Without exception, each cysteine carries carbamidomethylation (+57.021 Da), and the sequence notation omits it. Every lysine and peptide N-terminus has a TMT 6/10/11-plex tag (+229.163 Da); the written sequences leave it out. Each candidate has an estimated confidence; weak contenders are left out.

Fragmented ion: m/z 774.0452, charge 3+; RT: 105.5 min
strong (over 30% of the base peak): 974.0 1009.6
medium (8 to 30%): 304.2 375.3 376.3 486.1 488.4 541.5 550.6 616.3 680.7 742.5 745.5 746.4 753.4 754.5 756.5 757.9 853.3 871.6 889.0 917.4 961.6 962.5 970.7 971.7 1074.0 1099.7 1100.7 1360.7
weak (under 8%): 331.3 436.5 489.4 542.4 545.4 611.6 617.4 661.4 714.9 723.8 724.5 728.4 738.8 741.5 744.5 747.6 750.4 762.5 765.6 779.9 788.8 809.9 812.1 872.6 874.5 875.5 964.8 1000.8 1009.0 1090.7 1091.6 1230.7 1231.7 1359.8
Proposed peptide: TPISNEVEMESEEQIAER
Match probability: 0.99
Formula: C93[13C]4H159N24[15N]O38S
Calculated monoisotopic mass: 2319.1103 Da
Explained intensity: 45%
Cleavages seen: 14 of 17
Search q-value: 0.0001
Organism: Homo sapiens
Peaks accounted for: y2 at 304.2, y3 at 375.3, y4 at 488.4, y6 at 745.5, y7 at 874.5, y8 at 961.6, y9 at 1090.7, y10 2+ at 611.6, b1 at 331.3, b3 at 541.5, b5 at 742.5, b6 at 871.6, b7 at 970.7, b7 2+ at 486.1, b8 at 1099.7, b8 2+ at 550.6, b9 at 1230.7, b10 at 1359.8, b10 2+ at 680.7, b17 2+ at 1074.0, y6-NH3 at 728.4, b5-H2O at 724.5, b11-H2O 2+ at 714.9, y5 or b9 2+ at 616.3, y3 iso1 at 376.3, y4 iso1 at 489.4, b3 iso1 at 542.4, b6 iso1 at 872.6, y7 iso1 at 875.5, b7 iso1 at 971.7

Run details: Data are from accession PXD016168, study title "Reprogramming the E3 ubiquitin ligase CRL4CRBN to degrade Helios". The sample was taken from Homo sapiens. Experimental condition: run type: fraction series; strain: Jurkat; material: cells; health: T-cell acute lymphoblastic leukemia cell line; time: 4 hours; tmt channels: vehicle (DMSO) x3, ALV1 1 µM, ALV2 1 µM; fraction: 21. Cleaved with trypsin. The instrument was Orbitrap Fusion Lumos, and the fragmentation method was CID. Fragment m/z values are accurate only to about 0.5.